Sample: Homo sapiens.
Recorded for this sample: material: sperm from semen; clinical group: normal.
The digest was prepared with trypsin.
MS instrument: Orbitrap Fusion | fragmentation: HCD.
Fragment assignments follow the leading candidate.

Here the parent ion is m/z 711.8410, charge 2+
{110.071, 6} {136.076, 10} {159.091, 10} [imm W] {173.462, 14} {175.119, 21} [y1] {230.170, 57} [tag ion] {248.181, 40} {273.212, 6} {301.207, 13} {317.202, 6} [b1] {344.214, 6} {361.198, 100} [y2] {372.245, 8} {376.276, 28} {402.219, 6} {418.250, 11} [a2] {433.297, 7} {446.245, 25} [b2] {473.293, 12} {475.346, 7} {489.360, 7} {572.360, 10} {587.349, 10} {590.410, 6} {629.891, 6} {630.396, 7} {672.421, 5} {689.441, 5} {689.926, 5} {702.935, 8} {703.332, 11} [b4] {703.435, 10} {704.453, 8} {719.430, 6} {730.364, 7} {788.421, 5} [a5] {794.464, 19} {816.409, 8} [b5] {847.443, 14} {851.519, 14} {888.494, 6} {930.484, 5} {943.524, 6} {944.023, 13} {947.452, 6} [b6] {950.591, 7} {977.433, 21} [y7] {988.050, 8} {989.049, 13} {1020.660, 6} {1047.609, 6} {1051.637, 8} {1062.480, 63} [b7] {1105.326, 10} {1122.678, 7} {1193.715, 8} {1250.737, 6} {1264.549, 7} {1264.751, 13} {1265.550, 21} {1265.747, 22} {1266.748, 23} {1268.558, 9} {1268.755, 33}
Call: (tmt)-SEPC(cam)LMDWR
Certainty: 99%
Mods: a TMT 6/10/11-plex tag on the N-terminus and carbamidomethylation on C4; Formula: C58[13C]4H96N15[15N]O18S2; Theoretical neutral mass: 1421.6634 Da; Precursor error: +2.8 ppm; Cleavages seen: 7 of 8; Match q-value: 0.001; From protein: Leukemia inhibitory factor receptor (LIFR, P42702)